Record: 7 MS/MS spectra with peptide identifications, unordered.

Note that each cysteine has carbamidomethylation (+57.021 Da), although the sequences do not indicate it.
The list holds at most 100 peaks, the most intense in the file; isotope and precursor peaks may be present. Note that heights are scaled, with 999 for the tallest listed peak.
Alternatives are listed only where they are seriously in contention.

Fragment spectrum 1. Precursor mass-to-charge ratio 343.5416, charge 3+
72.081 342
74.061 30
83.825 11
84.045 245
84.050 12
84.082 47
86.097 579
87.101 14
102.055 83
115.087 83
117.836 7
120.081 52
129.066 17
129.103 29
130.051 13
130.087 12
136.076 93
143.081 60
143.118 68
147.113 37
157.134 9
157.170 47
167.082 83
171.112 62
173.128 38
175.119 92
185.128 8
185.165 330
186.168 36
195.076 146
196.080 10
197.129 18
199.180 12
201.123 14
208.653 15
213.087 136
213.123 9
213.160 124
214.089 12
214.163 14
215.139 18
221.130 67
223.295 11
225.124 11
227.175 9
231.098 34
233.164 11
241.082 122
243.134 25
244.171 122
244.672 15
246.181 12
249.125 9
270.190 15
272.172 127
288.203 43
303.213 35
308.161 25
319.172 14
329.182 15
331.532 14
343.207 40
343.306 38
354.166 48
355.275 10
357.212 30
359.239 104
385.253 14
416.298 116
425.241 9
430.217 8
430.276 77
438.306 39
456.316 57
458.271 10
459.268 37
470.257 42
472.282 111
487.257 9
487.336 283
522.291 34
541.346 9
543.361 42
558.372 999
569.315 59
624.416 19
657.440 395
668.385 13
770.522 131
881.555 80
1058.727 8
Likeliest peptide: EELVAAIRK (very strong, 99%)
Peak labels:
y5	558.372
L/I immonium	86.097
y6	657.440
V immonium	72.081
internal-LV-CO	185.165
y4	487.336
E-H2O immonium	84.045
y7	770.522
internal-LV	213.160
y4(2+)	244.171
b2-H2O	241.082
y3	416.298
a1	102.055
internal-AA-CO	115.087
y8-H2O	881.555
internal-VA-CO	143.118
internal-VA	171.112
internal-AA	143.081
b3-H2O	354.166
K-NH3 immonium	84.082
y1	147.113
internal-LV-CO+i	186.168
y2	303.213
a2	231.098
y1(2+)	74.061
y1-H2O	129.103
internal-EL	243.134
internal-EL-CO	215.139
y3(2+)	208.653
y4(2+)+i	244.672
L/I immonium+i	87.101
internal-LV+i	214.163
y1-NH3	130.087
internal-EL-H2O	225.124
y5-NH3	541.346
internal-AI-CO	157.134
internal-AI	185.128

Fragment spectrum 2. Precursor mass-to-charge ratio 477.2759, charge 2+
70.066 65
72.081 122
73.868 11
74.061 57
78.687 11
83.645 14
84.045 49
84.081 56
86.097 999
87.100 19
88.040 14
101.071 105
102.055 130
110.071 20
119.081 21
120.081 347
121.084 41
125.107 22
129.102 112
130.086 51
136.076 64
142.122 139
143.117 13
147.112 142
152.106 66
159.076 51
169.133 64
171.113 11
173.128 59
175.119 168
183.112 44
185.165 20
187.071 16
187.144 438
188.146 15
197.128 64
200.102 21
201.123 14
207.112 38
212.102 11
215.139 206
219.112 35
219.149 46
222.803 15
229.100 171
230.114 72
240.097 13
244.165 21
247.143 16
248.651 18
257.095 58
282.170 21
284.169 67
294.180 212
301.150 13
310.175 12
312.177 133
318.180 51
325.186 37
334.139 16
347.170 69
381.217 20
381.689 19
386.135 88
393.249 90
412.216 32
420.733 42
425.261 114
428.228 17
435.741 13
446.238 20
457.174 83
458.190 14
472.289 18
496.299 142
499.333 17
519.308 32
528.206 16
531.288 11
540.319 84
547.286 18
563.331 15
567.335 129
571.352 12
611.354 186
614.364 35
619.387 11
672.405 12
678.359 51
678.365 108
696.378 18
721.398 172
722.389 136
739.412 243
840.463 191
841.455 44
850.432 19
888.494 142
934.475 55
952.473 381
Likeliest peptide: LTQAFVFK (very strong, 99%)
Peak labels:
L/I immonium	86.097
a2	187.144
F immonium	120.081
y6	739.412
y2	294.180
b2	215.139
y7	840.463
y5	611.354
y1	147.112
y6-NH3	722.389
V immonium	72.081
y1-H2O	129.102
Q immonium	101.071
y3	393.249
y4	540.319
internal-TQ	230.114
internal-QAF	347.170
b2-H2O	197.128
T immonium	74.061
K-NH3 immonium	84.081
y1-NH3	130.086
internal-AFV	318.180
Q-NH3 immonium	84.045
internal-FV-CO	219.149
y7(2+)	420.733
F immonium+i	121.084
b3-H2O	325.186
internal-AF	219.112
y7-NH3(2+)	412.216
internal-QA	200.102
internal-QAFV	446.238
L/I immonium+i	87.100
internal-FV	247.143
a2+i	188.146
internal-TQA	301.150
internal-TQ-H2O	212.102

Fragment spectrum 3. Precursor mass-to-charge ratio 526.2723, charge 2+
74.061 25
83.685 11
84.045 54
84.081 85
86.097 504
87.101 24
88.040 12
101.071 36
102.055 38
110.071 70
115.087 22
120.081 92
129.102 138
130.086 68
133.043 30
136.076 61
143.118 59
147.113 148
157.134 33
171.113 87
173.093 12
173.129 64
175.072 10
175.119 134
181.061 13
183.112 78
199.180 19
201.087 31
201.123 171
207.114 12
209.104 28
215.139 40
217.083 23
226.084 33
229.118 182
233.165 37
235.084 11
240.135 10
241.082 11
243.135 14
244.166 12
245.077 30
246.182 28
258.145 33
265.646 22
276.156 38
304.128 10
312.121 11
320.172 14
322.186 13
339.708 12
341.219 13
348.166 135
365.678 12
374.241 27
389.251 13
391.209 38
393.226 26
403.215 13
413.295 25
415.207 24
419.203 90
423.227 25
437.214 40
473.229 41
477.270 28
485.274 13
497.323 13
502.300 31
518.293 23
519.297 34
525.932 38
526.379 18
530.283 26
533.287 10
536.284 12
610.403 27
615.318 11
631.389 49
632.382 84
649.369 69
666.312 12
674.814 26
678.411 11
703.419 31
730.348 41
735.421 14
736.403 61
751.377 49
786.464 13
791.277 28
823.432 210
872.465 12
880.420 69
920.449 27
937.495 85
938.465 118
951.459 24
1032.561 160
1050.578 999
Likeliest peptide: LDSSFQQVK (very strong, 99%)
Peak labels:
L/I immonium	86.097
y7	823.432
b2	229.118
a2	201.123
y1	147.113
y1-H2O	129.102
y8	938.465
F immonium	120.081
K-NH3 immonium	84.081
y5	649.369
y1-NH3	130.086
y6	736.403
Q-NH3 immonium	84.045
Q immonium	101.071
y4	502.300
y2	246.182
y3	374.241
y8-H2O	920.449
L/I immonium+i	87.101
y7-H2O(2+)	403.215
y4-NH3	485.274
D immonium	88.040

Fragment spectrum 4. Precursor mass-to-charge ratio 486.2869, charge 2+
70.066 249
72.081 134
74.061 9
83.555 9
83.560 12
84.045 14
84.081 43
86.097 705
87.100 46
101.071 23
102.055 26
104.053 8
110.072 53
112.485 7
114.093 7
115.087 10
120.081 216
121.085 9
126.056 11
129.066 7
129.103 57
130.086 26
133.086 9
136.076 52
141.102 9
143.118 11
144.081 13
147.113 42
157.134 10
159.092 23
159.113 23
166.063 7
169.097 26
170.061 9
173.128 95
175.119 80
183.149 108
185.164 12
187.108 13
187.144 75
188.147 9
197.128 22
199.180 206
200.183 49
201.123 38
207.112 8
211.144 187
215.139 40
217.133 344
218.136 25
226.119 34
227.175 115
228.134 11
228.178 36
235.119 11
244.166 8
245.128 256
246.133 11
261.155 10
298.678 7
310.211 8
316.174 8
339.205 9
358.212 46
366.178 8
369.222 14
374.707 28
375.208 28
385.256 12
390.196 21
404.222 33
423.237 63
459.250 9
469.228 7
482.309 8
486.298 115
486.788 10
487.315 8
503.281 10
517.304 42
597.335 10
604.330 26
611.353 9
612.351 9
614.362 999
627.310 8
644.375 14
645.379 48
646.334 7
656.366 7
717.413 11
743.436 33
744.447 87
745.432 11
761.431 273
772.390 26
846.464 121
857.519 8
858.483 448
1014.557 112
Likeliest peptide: IPFPLTQR (very strong, 99%)
Peak labels:
y5	614.362
L/I immonium	86.097
y7	858.483
internal-PF-CO	217.133
y6	761.431
internal-PF	245.128
P immonium	70.066
F immonium	120.081
b2	211.144
a2	183.149
y1	175.119
internal-LT-CO	187.144
L/I immonium+i	87.100
b3	358.212
y4	517.304
internal-LT	215.139
y3	404.222
internal-PF-CO+i	218.136
Q immonium	101.071
internal-LT-H2O	197.128
Q-NH3 immonium	84.045
internal-PF+i	246.133
y5-NH3	597.335
F immonium+i	121.085
T immonium	74.061
internal-LT-CO+i	188.147
y5-H2O(2+)	298.678

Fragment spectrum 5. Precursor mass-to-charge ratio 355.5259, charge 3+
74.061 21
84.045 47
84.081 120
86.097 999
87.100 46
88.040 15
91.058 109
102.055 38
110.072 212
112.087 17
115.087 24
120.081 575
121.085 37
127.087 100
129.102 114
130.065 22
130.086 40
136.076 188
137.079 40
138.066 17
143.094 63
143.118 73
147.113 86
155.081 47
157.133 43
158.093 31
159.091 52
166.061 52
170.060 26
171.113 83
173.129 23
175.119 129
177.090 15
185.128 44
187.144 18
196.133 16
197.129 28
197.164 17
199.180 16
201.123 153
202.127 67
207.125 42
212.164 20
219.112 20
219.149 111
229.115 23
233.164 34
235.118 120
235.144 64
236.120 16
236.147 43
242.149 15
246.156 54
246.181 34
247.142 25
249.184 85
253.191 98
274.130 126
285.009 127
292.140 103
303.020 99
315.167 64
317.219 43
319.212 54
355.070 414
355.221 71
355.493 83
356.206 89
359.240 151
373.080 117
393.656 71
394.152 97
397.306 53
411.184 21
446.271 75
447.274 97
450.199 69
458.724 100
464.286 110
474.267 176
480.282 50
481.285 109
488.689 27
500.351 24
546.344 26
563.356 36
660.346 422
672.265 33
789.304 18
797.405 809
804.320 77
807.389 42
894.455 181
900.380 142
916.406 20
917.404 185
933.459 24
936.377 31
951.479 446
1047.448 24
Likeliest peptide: LGPHWDLAR (very strong, 99%)
Peak labels:
L/I immonium	86.097
y6	797.405
y8	951.479
y5	660.346
H immonium	110.072
y7	894.455
y4	474.267
y3	359.240
y1	175.119
internal-PH	235.118
internal-GPH	292.140
internal-GP-CO	127.087
b2	171.113
a2	143.118
y2	246.156
W immonium	159.091
internal-GP	155.081
L/I immonium+i	87.100
internal-LA	185.128
internal-LA-CO	157.133
internal-PH-CO	207.125
y1-NH3	158.093
R-NH3 immonium	112.087
internal-PH+i	236.120
D immonium	88.040

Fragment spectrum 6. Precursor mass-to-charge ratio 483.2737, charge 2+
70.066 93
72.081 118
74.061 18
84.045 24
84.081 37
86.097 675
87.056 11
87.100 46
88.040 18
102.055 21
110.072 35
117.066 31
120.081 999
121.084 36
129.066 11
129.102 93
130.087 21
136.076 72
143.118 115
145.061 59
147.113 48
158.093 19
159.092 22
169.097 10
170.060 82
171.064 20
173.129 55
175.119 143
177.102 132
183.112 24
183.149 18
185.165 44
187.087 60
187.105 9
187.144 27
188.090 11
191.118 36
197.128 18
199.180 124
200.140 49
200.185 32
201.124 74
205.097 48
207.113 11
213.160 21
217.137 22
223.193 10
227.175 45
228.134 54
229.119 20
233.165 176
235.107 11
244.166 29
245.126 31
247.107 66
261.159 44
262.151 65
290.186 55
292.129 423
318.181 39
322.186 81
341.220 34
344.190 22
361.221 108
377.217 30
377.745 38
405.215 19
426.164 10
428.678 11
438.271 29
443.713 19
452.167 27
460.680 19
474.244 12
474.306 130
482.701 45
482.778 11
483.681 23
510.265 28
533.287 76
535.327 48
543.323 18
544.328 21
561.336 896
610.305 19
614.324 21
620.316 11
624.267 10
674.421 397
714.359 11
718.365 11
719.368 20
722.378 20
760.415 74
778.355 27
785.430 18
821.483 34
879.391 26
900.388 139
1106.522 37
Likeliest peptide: SGFISLVSR (very strong, 99%)
Peak labels:
F immonium	120.081
y5	561.336
L/I immonium	86.097
b3	292.129
y6	674.421
internal-FI-CO	233.165
y1	175.119
internal-GF-CO	177.102
y4	474.306
V immonium	72.081
y3	361.221
internal-IS	201.124
y2	262.151
b2	145.061
internal-IS-CO	173.129
internal-GF	205.097
L/I immonium+i	87.100
internal-FI	261.159
internal-LV-CO	185.165
internal-GFI	318.181
F immonium+i	121.084
y7	821.483
a2	117.066
y2-NH3	245.126
a4	377.217
internal-IS-H2O	183.112
y3-NH3	344.190
internal-LV	213.160
b4	405.215
y1-NH3	158.093
y5-H2O	543.323

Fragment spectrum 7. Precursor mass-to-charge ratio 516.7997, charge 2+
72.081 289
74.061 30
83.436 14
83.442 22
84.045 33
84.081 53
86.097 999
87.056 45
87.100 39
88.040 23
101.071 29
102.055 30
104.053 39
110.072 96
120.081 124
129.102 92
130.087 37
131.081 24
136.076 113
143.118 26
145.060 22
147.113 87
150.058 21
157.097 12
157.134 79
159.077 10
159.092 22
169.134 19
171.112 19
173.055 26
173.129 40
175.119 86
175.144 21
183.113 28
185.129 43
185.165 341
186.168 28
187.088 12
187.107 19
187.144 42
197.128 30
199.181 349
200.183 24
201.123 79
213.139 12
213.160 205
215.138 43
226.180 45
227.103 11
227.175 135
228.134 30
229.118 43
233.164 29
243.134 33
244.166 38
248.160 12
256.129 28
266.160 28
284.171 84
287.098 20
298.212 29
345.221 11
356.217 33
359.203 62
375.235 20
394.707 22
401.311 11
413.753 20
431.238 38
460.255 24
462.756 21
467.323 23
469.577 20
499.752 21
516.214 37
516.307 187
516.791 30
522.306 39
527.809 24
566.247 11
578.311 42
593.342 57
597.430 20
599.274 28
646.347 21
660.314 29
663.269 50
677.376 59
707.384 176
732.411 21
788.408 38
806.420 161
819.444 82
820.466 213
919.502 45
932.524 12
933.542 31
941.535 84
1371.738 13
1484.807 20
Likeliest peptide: LLEVFFHK (very strong, 99%)
Peak labels:
L/I immonium	86.097
a2	199.181
V immonium	72.081
y6	806.420
b2	227.175
F immonium	120.081
H immonium	110.072
y1-H2O	129.102
y1	147.113
y2	284.171
internal-EV-CO	201.123
y5	677.376
K-NH3 immonium	84.081
y7	919.502
internal-EV	229.118
internal-LE-CO	215.138
y4	578.311
L/I immonium+i	87.100
y3	431.238
y6-H2O	788.408
y1-NH3	130.087
E-H2O immonium	84.045
internal-LE	243.134
b3	356.217
E immonium	102.055
y2-H2O	266.160
a2+i	200.183
y7(2+)	460.255
y6-H2O(2+)	394.707

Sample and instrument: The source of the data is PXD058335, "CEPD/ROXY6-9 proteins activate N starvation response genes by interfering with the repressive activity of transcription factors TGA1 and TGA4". Species sampled: Arabidopsis thaliana. The peptides result from digestion with trypsin. Acquisition was done on Q Exactive HF. Fragment m/z values are singly charged equivalents where a charge could be assigned, and as recorded otherwise.